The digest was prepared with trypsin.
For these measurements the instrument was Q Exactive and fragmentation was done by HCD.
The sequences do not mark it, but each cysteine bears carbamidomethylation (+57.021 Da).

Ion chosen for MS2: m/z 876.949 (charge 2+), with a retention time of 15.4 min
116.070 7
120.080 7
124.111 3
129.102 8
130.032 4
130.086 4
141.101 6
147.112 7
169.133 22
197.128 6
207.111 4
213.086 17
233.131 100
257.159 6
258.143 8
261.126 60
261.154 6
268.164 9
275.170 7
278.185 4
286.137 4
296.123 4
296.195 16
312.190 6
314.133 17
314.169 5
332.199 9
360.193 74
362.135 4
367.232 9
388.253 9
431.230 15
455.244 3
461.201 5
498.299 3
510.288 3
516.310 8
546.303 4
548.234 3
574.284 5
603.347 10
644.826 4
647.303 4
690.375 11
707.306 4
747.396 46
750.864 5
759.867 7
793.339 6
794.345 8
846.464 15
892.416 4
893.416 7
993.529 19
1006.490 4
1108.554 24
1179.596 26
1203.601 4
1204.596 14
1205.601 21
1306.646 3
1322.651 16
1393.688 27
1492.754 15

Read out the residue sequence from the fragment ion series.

Given a precursor m/z of 876.949 and a charge of 2+, the neutral mass equals 1751.883 Da.

For the y series, read from the C-terminus and start from water plus a proton (19.018):
y1 147.112: +128.094 = K
y2 275.170: +128.058 = Q
y3 388.253: +113.083 = L/I
y4 516.310: +128.057 = Q
y5 603.347: +87.037 = S
y6 690.375: +87.028 = S
y7 747.396: +57.021 = G
y8 846.464: +99.068 = V
y9 993.529: +147.065 = F
y10 1108.554: +115.025 = D
y11 1179.596: +71.042 = A
y12 1322.651: +143.055 = E(+14.02)
y13 1393.688: +71.037 = A
y14 1492.754: +99.066 = V
Remaining mass between the last y ion and MH+: 260.14 = a gap that fits F + L/I, or L/I + M(+15.99) (order open)

Reading the b ions from the N-terminus, with a proton (1.007) as the start:
b2 261.126: +260.119 = a gap that fits L/I + M(+15.99), or P + Y (order open)
b3 360.193: +99.067 = V
b4 431.230: +71.037 = A
b5 574.284: +143.054 = E(+14.02)
b ion 1006.490: +432.206 = a stretch that the mass alone does not identify

These steps get as far as [gap 260.119]VAE[+14.0157]ADFVGSSQLQK, leaving the gaps open. I and L are not distinguished.

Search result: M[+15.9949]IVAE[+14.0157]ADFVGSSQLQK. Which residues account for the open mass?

260.119 = M[+15.9949]I (calculated 260.119)
Calculated mass 1751.876 Da; observed 1751.883 Da.

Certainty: 0.90
Assigned peaks:
* 233.131 = a2
* 360.193 = b3
* 261.126 = b2
* 747.396 = y7
* 1393.688 = y13
* 1179.596 = y11
* 1108.554 = y10
* 993.529 = y9
* 1322.651 = y12
* 296.195 = b3-CH4SO
* 846.464 = y8
* 431.230 = b4
* 1492.754 = y14
* 690.375 = y6
* 603.347 = y5
* 332.199 = a3
* 367.232 = b4-CH4SO
* 388.253 = y3
* 129.102 = y1-H2O
* 516.310 = y4
* 258.143 = y2-NH3
* 147.112 = y1
* 275.170 = y2
* 120.080 = imm. F
* 197.128 = b2-CH4SO
* 257.159 = y2-H2O
* 314.169 = int. VAE[+14.0157]
* 574.284 = b5
* 130.086 = y1-NH3
* 1006.490 = b9
* 286.137 = int. AE[+14.0157]A
* 510.288 = b5-CH4SO
* 498.299 = y4-H2O